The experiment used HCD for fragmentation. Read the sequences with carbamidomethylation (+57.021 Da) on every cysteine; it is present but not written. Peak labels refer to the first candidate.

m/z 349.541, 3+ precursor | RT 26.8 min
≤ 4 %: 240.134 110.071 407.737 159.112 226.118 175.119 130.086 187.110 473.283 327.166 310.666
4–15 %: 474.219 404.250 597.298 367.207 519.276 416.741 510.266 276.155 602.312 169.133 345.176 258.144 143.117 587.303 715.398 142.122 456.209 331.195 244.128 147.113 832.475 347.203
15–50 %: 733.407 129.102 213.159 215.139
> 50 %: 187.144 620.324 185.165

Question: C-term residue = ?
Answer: K, lysine.

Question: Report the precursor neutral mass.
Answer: Mass (neutral) 1045.601 Da, computed as (m/z − 1.00728) × 3.

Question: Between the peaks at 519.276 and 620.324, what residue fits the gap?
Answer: The peaks are 101.048 apart, matching threonine (T) with residue mass 101.048.

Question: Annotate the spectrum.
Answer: 129.102 = y1-H2O; 130.086 = y1-NH3; 147.113 = y1; 185.165 = internal-LV-CO; 187.144 = a2; 213.159 = internal-LV; 215.139 = b2; 244.128 = internal-DK; 258.144 = y2-H2O; 276.155 = y2; 310.666 = y5++; 327.166 = internal-TDK-H2O; 345.176 = internal-TDK; 367.207 = y6++; 404.250 = y3; 407.737 = y7-H2O++; 416.741 = y7++; 473.283 = y8++; 474.219 = internal-TDKE; 519.276 = y4; 602.312 = y5-H2O; 620.324 = y5; 715.398 = y6-H2O; 733.407 = y6; 832.475 = y7

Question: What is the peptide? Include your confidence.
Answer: TLVITDKEK, probability 99%

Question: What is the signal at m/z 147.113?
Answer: The ion y1 accounts for m/z 147.113: the last residue (K), charge 1+.

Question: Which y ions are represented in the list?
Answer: y1, y2, y3, y4, y5, y6, y7 and y8.